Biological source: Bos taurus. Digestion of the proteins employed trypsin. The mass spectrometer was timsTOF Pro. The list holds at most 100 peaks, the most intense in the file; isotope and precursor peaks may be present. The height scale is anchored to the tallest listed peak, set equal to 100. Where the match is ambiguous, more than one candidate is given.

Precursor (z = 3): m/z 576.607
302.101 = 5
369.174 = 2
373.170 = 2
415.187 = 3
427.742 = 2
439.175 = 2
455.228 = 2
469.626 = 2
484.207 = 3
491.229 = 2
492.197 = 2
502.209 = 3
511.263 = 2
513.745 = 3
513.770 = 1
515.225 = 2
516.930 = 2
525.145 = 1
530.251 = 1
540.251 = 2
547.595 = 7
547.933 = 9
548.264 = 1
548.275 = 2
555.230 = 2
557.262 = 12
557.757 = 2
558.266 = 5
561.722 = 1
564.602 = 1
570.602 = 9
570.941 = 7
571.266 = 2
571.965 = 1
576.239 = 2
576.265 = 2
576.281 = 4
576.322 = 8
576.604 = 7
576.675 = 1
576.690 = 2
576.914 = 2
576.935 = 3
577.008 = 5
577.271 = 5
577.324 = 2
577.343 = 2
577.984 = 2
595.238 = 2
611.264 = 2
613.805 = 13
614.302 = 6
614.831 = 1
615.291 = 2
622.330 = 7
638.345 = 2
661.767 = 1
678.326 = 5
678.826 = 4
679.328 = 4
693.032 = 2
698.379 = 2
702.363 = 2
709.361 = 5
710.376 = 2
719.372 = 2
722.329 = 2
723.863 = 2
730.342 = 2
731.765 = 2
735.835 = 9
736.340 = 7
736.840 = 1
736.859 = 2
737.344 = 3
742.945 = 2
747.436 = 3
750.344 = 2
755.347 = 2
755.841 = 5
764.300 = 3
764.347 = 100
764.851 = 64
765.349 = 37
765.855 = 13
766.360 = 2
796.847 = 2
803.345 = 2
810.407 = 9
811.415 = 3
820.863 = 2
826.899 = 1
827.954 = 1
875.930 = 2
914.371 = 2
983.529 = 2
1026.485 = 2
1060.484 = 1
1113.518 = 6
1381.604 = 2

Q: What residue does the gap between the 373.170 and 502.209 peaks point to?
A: Gap 129.039: glutamate (E), residue mass 129.043.

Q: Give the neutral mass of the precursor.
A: Evaluating 3 × (m/z − 1.00728) gives 1726.799 Da.

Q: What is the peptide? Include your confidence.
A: SLGDEISSETSGDFRK
Confidence in the match: very strong
Alternative assignments: n/a

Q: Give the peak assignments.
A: 373.170 = b4 | 484.207 = b5-H2O | 502.209 = b5 | 513.745 = y9^2+ | 547.595 = y15^3+ | 547.933 = y15^3+ isotope | 548.264 = y15^3+ 2nd isotope | 548.275 = y4-NH3 | 557.262 = y10^2+ | 570.602 = prec-H2O^3+ | 570.941 = prec-H2O^3+ isotope | 576.604 = prec^3+ | 613.805 = y11^2+ | 614.302 = y11^2+ isotope | 615.291 = b6 | 622.330 = y5 | 678.326 = y12^2+ | 678.826 = y12^2+ isotope | 679.328 = y12^2+ 2nd isotope | 709.361 = y6 | 735.835 = y13^2+ | 736.340 = y13^2+ isotope | 736.840 = y13^2+ 2nd isotope | 737.344 = y13^2+ 3rd isotope | 755.347 = y14-H2O^2+ | 755.841 = y14-NH3^2+ | 764.347 = y14^2+ | 764.851 = y14^2+ isotope | 765.349 = y14^2+ 2nd isotope | 765.855 = y14^2+ 3rd isotope | 810.407 = y7 | 811.415 = y7 isotope | 1026.485 = y9 | 1113.518 = y10